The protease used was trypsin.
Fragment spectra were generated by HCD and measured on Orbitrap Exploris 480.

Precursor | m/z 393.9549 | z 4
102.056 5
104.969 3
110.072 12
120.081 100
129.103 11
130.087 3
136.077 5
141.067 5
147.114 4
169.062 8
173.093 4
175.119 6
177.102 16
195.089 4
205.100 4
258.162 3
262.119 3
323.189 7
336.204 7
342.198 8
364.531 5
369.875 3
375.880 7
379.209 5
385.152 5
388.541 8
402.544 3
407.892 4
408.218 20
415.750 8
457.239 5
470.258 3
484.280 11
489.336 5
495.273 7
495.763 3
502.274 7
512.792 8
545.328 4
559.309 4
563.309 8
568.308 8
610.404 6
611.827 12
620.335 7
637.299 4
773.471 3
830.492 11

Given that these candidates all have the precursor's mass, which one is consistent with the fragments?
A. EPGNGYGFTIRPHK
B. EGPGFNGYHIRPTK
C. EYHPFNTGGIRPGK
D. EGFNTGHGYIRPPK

Option D: EGFNTGHGYIRPPK. Counting the matched b and y ions gives 1 for A, 1 for B, 1 for C and 12 for D.

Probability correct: 0.99
Annotation: 102.056: a1, 110.072: immonium H, 120.081: immonium F, 129.103: y1-H2O, 130.087: y1-NH3, 136.077: immonium Y, 147.114: y1, 169.062: b2-H2O, 177.102: internal-GF-CO, 195.089: internal-GH, 205.100: internal-GF, 262.119: internal-FN, 323.189: y8^3, 342.198: y9^3, 375.880: y10^3, 415.750: y7^2, 484.280: y8^2, 512.792: y9^2, 563.309: y10^2, 610.404: y5, 611.827: y11-NH3^2, 620.335: y11^2, 773.471: y6, 830.492: y7